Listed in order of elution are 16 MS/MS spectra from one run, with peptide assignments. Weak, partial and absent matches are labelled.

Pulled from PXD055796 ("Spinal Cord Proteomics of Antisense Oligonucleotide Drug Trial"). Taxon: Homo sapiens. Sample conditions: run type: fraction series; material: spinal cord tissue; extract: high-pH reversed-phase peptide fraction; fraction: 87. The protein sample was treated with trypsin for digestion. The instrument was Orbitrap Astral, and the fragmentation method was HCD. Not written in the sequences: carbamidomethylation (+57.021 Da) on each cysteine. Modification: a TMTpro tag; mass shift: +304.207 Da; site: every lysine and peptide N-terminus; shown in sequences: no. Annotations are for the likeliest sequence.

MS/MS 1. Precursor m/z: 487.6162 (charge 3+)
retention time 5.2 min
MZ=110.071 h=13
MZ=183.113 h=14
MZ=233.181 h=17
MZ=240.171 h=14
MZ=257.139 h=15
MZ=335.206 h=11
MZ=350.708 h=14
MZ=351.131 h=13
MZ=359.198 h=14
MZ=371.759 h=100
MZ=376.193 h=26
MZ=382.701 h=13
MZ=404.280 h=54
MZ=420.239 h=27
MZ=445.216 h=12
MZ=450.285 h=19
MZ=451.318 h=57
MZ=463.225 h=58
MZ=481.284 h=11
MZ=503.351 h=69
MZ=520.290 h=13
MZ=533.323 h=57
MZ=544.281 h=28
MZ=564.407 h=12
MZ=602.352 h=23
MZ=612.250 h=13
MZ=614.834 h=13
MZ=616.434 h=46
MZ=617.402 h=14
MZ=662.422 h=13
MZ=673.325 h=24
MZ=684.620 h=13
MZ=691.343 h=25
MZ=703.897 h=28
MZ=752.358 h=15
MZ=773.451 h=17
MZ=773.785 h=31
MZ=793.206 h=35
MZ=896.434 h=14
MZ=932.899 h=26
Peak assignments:
  376.19 y4
  404.28 b1
  445.22 y5
  503.35 b2
  544.28 y6
  616.43 b3
  673.33 y7
ID: VVLTAEVS[-18.0106]GGSR
P(correct): 35%
Not ruled out: VVLT[-18.0106]AEVSGGSR (35%); VVLTAE[-18.0106]VSGGSR (10%)

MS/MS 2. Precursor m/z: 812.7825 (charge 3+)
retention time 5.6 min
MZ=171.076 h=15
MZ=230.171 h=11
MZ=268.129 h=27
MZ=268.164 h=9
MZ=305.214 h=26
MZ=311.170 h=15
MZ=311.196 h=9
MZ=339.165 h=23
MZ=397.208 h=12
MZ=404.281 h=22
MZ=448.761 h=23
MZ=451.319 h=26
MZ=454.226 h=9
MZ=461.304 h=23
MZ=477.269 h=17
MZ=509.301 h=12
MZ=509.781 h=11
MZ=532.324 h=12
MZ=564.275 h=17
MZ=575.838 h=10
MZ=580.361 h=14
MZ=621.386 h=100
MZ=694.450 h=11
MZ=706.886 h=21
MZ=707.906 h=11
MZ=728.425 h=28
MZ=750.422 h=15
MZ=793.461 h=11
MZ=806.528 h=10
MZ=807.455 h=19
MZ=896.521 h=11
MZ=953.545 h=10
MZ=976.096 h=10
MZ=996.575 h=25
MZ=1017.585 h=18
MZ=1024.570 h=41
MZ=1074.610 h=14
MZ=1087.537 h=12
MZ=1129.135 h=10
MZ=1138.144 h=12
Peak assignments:
  171.08 internal P[+15.9949]G
  268.13 internal GPP[+15.9949]
  268.16 internal GPL
  305.21 tag ion
  311.20 y3^2
  339.17 internal P[+15.9949]GPA
  397.21 internal PLGE
  404.28 b1
  451.32 y1
  461.30 b2
  509.30 y7^2
  621.39 y3
  706.89 y12^2
  728.43 b5
  750.42 y4
  807.46 y5
  896.52 b7
  953.55 b8
  996.58 a9
  1017.59 y7
  1024.57 b9
  1074.61 y8
ID: VGPP[+15.9949]GPAGAP[+15.9949]GPAGPLGEP[+15.9949]GK
P(correct): 65%
Not ruled out: nothing close

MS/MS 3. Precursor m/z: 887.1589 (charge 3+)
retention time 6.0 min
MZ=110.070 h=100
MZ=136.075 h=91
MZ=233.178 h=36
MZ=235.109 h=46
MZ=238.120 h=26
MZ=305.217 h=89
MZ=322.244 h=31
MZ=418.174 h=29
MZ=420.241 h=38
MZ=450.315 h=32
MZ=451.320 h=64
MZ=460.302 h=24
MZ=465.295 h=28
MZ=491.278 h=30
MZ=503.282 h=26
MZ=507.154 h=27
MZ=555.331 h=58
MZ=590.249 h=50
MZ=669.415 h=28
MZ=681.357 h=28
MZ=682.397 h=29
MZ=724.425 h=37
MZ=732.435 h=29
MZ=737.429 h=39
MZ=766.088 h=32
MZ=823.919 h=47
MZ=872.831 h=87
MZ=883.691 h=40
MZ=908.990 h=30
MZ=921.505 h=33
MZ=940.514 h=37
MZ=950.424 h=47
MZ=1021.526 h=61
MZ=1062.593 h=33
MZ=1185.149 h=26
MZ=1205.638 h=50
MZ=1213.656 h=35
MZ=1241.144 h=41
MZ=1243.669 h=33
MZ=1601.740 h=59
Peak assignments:
  136.08 imm Y
  305.22 tag ion
  451.32 y1
  491.28 b2
  555.33 b4^2
  737.43 b7-18^2
  908.99 b10-17^2
  940.51 y5
ID: GEWKPRQ[+0.9840]IDNPDYK
P(correct): 30%
Not ruled out: GEWKPRQIDN[+0.9840]PDYK (5%)

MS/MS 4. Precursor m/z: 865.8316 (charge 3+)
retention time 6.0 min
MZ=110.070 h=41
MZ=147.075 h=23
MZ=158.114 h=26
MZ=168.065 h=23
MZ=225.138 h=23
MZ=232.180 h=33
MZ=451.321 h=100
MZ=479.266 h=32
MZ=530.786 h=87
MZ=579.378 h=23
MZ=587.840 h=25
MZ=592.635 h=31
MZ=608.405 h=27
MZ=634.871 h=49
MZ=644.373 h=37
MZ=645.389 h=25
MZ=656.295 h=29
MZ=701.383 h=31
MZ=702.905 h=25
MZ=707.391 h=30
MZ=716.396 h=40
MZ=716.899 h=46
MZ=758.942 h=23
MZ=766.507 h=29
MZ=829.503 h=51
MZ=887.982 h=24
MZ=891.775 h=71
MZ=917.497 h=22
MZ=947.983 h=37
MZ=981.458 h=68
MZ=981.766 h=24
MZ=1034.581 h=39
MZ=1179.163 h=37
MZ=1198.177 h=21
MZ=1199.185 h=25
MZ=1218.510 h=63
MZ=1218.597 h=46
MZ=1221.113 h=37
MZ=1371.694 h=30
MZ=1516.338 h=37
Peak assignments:
  451.32 y1
  634.87 b6^2
  707.39 b7-18^2
  716.40 b7^2
  716.90 b7^2 M+1
  829.50 b9^2
  1034.58 y6-17
ID: VKEESSYILESN[+0.9840]RK
P(correct): 40%
Not ruled out: ALARFAQEAEAARVDLQK (20%)

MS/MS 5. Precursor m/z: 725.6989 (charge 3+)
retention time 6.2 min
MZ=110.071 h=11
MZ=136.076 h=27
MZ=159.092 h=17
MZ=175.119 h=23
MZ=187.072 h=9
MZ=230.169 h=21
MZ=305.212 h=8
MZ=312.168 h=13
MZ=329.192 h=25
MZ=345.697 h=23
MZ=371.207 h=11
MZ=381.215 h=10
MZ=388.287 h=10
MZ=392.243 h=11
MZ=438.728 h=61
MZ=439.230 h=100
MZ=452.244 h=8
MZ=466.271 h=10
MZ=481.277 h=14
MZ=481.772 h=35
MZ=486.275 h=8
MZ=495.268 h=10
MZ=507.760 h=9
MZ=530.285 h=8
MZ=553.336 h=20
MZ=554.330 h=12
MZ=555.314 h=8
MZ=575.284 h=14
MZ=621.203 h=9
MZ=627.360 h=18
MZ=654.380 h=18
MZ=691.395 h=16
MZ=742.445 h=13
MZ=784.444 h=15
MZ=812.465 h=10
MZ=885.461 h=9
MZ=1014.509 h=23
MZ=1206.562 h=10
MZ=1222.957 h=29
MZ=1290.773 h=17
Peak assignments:
  136.08 imm Y
  175.12 y1
  392.24 b1
  486.28 y4
  555.31 b2
  654.38 b3
  784.44 y8
  885.46 b6
  1014.51 b7
ID: SYVSSGEMM[+15.9949]VGGLAPGR[+0.9840]R
P(correct): 25%
Not ruled out: SYVSSGEM[+15.9949]MVGGLAPGR[+0.9840]R (15%)

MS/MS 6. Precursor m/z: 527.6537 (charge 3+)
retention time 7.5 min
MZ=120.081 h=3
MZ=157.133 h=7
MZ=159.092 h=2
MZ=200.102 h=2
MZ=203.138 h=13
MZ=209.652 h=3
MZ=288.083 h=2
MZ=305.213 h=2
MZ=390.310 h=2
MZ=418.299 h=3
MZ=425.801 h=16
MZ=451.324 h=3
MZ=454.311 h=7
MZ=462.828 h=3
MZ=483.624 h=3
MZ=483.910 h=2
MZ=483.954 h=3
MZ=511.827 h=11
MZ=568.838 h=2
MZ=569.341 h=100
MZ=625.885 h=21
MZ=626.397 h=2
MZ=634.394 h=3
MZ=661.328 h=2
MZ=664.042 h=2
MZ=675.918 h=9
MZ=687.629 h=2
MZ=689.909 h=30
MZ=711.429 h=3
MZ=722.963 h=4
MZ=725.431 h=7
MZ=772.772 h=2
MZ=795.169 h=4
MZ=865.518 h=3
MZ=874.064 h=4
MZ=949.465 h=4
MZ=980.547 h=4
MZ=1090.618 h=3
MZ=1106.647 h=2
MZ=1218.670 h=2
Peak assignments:
  200.10 internal QA
  203.14 y2
  288.08 internal GDD
  305.21 tag ion
  390.31 a1
  418.30 b1
  425.80 b2^2
  454.31 b3^2
  511.83 b4^2
  569.34 b5^2
  625.89 b6^2
  689.91 b7^2
  725.43 b8^2
ID: LKGDDLQAI
P(correct): 99%
Not ruled out: nothing close

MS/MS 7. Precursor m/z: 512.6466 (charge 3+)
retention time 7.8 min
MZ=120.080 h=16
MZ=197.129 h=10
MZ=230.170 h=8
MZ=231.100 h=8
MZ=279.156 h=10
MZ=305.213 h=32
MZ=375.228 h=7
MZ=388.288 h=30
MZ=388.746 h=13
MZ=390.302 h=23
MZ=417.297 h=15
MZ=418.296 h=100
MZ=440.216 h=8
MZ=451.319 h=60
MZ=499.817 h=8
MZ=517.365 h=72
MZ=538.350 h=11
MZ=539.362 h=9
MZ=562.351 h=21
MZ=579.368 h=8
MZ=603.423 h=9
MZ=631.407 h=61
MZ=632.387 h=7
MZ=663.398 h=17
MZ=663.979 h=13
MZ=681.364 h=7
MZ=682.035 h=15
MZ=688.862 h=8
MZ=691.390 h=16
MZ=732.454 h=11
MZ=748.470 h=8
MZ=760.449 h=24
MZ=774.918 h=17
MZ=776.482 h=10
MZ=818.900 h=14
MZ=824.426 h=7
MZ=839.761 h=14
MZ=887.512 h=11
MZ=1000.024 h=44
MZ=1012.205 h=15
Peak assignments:
  305.21 tag ion
  388.75 y4^2
  390.30 a1
  418.30 b1
  451.32 y1
  517.37 b2
  562.35 y2
  631.41 b3
  663.40 y3
  732.45 a4
  760.45 b4
  776.48 y4
  887.51 y5-18
ID: LVNELTE[-18.0106]K
P(correct): 65%
Not ruled out: LVNELT[-18.0106]EK (20%)

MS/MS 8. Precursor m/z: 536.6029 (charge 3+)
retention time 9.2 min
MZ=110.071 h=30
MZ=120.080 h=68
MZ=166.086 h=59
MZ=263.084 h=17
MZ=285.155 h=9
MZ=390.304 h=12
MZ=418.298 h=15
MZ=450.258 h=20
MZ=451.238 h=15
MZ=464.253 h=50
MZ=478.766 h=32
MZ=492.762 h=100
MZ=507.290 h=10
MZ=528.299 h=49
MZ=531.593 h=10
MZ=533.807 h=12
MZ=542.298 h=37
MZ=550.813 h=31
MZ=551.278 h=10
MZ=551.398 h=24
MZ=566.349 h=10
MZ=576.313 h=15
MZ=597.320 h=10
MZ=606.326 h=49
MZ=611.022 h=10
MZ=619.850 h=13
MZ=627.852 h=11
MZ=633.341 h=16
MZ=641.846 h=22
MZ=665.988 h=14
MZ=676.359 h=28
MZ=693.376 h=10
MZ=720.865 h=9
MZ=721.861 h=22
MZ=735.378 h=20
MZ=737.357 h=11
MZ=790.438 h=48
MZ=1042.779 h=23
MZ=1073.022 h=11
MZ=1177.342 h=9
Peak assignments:
  110.07 imm H
  120.08 imm F
  166.09 y1
  285.16 internal GVQ
  390.30 a1
  418.30 b1
  464.25 b5^2
  492.76 b6^2
  542.30 b7^2
  597.32 b8-18^2
  606.33 b8^2
  641.85 b9^2
  721.86 b10^2
  790.44 b4
ID: LWADHGVQACF
P(correct): 99%
Not ruled out: nothing close

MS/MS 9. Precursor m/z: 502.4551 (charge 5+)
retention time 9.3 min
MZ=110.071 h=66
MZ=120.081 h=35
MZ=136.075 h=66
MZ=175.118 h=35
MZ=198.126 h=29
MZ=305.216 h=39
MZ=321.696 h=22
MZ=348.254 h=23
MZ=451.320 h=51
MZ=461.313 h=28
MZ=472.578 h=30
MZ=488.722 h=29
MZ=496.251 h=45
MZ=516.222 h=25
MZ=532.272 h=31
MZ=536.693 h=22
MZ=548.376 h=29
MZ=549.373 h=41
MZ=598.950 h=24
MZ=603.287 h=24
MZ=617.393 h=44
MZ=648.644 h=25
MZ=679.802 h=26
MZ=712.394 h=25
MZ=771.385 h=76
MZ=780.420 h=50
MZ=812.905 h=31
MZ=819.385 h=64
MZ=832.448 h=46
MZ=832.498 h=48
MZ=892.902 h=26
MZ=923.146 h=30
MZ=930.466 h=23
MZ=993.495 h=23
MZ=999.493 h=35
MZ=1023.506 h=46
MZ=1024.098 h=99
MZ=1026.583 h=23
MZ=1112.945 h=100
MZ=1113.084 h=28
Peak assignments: none made
ID: unidentified

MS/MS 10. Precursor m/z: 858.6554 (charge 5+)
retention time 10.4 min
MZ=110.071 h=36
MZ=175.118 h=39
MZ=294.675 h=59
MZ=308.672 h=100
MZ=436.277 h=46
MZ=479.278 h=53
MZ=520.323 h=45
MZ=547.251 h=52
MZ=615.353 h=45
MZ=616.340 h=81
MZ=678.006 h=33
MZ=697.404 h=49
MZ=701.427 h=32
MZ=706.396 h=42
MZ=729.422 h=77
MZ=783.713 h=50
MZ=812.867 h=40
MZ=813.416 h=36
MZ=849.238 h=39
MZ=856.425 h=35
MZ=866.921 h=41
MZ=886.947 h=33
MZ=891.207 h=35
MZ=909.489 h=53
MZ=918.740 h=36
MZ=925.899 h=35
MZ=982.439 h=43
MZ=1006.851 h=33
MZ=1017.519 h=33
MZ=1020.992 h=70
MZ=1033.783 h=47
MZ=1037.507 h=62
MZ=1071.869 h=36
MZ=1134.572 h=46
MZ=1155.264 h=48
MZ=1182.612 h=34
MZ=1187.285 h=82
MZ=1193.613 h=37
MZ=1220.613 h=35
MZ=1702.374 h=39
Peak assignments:
  110.07 imm H
  175.12 y1
  308.67 b3^2
  479.28 b2
  547.25 y4
  616.34 b3
  701.43 a4
  706.40 b14^3
  729.42 b4
  813.42 y19^3
  1037.51 y15^2
  1155.26 y25^3
ID: SSHLPTEVIEKPPAVPVSFEFSDAKDENER, carrying a sodium ion in place of a proton (+21.982 Da) at an undetermined site
P(correct): 40%
Not ruled out: nothing close

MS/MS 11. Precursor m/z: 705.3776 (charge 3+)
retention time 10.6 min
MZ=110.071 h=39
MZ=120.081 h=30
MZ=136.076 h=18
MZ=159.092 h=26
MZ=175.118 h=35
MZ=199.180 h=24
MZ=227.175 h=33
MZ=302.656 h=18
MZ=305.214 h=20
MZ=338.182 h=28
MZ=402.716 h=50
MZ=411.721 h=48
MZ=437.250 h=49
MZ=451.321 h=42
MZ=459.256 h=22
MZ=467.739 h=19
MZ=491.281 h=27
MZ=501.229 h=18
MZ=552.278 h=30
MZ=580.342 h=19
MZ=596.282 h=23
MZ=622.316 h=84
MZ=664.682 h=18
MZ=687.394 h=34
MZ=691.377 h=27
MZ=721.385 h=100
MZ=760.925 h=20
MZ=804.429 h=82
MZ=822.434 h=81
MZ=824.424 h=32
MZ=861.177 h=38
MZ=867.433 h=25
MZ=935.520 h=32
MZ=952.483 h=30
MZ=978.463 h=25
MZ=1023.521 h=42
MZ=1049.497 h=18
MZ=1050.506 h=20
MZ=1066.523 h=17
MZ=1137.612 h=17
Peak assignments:
  136.08 imm Y
  175.12 y1
  199.18 internal IL-28
  227.18 internal IL
  305.21 tag ion
  338.18 y2
  437.25 y3
  491.28 b2
  552.28 y4
  622.32 b3
  721.39 b4
  804.43 b5-18
  822.43 b5
  935.52 b6
  978.46 y8-17
  1049.50 y9-17
  1050.51 y9-17 M+1
  1066.52 y9
ID: GEMVTILAQ[+0.9840]SRADVYR
P(correct): 90%
Not ruled out: nothing close

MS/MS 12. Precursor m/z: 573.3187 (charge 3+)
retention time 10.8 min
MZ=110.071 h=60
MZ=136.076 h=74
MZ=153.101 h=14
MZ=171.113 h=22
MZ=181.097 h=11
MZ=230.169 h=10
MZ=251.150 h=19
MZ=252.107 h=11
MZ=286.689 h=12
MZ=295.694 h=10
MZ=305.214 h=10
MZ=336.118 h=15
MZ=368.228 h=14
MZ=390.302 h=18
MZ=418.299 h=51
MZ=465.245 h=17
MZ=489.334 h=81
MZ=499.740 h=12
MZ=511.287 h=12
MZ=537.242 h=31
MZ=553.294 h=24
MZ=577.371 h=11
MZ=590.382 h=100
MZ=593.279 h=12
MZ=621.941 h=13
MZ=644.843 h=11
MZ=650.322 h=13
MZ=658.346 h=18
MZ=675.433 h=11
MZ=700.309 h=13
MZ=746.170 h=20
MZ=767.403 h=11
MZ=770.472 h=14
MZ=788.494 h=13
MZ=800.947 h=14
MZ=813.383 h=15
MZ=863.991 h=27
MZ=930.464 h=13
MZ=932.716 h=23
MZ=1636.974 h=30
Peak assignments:
  110.07 imm H
  136.08 imm Y
  251.15 internal HL
  252.11 internal NH
  305.21 tag ion
  336.12 internal YGD
  368.23 y3
  390.30 a1
  418.30 b1
  465.25 y4-17
  489.33 b2
  590.38 b3
  767.40 y7
  770.47 b5-18
  930.46 y8
ID: LATPTYGDLNHLV
P(correct): 99%
Not ruled out: nothing close

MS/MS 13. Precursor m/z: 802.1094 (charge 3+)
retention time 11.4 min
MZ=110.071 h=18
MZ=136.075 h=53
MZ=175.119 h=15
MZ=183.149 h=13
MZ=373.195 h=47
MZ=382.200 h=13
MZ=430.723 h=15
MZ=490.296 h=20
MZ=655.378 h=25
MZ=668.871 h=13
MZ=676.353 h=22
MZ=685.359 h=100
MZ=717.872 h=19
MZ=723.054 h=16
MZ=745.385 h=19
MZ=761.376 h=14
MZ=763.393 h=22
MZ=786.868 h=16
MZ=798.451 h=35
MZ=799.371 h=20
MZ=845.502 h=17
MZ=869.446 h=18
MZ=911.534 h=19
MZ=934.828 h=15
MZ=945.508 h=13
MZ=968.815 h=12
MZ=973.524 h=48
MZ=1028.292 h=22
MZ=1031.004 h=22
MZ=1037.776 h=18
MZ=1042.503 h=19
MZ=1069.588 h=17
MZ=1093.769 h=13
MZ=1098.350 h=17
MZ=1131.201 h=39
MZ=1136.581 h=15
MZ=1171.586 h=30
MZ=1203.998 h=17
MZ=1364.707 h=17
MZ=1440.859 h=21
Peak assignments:
  136.08 imm Y
  175.12 y1
  676.35 b3
  685.36 y7
  745.39 b4-18
  763.39 b4
  798.45 y8
  911.53 y9
  973.52 b6
  1136.58 b7
ID: EQNSPIYISRIIPGGVAER isolated at M+1
P(correct): 60%
Not ruled out: EQNSPIYISRIIPGGIADR isolated at M+1 (30%)

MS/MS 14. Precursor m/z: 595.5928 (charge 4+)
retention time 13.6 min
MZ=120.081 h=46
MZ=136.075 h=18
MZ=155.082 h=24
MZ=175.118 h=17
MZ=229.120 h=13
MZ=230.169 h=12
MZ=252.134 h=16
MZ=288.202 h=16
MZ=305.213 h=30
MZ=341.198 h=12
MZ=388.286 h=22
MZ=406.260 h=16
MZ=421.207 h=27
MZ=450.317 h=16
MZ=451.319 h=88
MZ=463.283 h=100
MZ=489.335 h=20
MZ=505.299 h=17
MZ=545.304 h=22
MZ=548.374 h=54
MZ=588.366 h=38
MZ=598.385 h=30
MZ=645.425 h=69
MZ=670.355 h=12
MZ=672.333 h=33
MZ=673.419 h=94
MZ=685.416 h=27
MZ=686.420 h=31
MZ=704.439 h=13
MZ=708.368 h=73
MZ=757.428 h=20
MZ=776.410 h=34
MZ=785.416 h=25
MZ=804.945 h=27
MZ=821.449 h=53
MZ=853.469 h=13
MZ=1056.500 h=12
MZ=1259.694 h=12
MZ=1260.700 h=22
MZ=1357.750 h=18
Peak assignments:
  136.08 imm Y
  175.12 y1
  252.13 internal PPG
  288.20 y2
  305.21 tag ion
  406.26 b1
  421.21 internal PPPE
  463.28 b2
  545.30 y4
  645.43 a4
  673.42 b4
  708.37 y5
  821.45 y6
  1259.69 y10
  1260.70 y10 M+1
ID: TGPLPPGPPPEIVIYQELR isolated at M+2
P(correct): 99%
Not ruled out: nothing close

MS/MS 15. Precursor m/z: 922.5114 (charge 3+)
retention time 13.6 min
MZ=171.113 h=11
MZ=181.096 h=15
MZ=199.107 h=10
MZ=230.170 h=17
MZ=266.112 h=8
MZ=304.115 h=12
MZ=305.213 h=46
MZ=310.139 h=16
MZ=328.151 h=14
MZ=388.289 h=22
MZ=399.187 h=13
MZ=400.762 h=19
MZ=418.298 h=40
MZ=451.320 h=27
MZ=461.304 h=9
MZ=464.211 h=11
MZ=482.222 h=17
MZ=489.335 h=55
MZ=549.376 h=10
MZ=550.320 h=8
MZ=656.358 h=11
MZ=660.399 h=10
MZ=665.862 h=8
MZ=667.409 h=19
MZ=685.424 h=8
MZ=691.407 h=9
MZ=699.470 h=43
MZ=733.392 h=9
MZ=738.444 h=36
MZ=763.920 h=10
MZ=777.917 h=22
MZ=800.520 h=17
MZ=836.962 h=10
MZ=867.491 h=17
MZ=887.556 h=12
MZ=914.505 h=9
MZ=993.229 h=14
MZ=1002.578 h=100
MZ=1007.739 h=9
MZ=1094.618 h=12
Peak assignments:
  171.11 internal AV
  181.10 internal PT-18
  199.11 internal PT
  304.12 internal TSD
  305.21 tag ion
  310.14 internal PTE-18
  328.15 internal PTE
  399.19 internal PTEA
  418.30 b1
  451.32 y1
  489.34 b2
  667.41 y3
  699.47 b4
  738.44 y4
  800.52 b5
  867.49 y5
  887.56 b6
  1002.58 b7
  1094.62 y8
ID: LAPITSDPTEATAVGAVEAS[-18.0106]FK
P(correct): 85%
Not ruled out: nothing close

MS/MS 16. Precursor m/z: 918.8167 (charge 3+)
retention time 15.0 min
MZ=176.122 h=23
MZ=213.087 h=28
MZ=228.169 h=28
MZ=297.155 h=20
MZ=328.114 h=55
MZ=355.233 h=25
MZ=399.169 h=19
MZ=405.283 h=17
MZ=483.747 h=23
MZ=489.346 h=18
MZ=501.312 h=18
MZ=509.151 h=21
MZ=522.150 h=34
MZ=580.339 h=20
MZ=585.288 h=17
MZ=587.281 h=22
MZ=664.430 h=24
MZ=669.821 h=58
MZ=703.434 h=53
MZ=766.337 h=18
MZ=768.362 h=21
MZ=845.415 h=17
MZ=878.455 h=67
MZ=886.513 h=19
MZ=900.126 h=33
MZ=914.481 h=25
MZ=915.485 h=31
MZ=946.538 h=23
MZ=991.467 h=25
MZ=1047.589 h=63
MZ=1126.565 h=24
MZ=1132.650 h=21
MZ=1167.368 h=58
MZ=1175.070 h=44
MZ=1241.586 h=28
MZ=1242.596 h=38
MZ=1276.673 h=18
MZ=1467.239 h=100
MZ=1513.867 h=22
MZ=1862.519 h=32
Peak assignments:
  328.11 internal PDD
  501.31 y5
  703.43 b4
  914.48 b7
  946.54 y9
  1047.59 y10
  1126.57 b9
  1241.59 b10
  1242.60 b10 M+1
  1513.87 y14
ID: GLDLN[-17.0265]GGPDDPLQQTGQLFGGLVR
P(correct): 40%
Not ruled out: nothing close